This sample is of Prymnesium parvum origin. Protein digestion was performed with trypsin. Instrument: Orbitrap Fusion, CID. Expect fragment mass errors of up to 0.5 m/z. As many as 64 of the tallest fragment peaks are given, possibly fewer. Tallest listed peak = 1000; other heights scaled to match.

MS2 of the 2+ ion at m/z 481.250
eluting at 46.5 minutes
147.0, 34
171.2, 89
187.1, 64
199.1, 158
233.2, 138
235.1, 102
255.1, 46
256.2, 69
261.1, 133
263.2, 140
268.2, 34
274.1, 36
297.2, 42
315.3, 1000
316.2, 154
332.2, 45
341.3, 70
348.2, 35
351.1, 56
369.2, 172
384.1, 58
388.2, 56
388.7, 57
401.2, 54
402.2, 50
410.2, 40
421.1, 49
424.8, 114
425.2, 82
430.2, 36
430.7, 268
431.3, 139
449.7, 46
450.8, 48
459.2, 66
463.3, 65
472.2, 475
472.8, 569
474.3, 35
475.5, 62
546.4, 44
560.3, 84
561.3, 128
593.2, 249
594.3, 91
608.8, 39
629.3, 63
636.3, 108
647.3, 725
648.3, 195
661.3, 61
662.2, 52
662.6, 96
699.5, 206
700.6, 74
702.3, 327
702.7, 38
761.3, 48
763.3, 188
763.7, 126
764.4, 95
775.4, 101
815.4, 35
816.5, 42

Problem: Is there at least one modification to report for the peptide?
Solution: Negative.

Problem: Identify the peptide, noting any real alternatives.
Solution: TPGLYDPAK [99%]

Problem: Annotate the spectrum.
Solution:
  147.0 y1
  315.3 y3
  430.2 y4
  593.2 y5
  763.3 y7
  430.7 y8++
  199.1 b2
  256.2 b3
  369.2 b4
  647.3 b6
  815.4 b8
  351.1 b4-H2O
  629.3 b6-H2O
  171.2 a2
  472.2 precursor-H2O++
  594.3 y5 13C
  648.3 b6 13C

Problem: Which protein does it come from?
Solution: GS catalytic domain-containing protein (AB1Y20_016737, A0AB34IBY2), residues 471 to 479.